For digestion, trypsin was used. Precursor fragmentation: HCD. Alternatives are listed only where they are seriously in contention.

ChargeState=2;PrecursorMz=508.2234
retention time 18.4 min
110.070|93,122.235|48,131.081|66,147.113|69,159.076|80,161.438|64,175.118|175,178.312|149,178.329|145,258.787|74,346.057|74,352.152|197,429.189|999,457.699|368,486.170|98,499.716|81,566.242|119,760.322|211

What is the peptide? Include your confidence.
1. TGPGHC[+125.0477]YR	99%

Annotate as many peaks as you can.
110.07  Imm-H
131.08  a2
159.08  b2
175.12  y1
352.15  y4²⁺
429.19  y6²⁺
457.70  y7²⁺
566.24  y3
760.32  y5

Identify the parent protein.
RNA helicase (YALI1_D35148g, A0A1D8NGC3, Yarrowia lipolytica), residues 818 to 825 (not unique: other genes encoding it, 5).

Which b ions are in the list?
b2.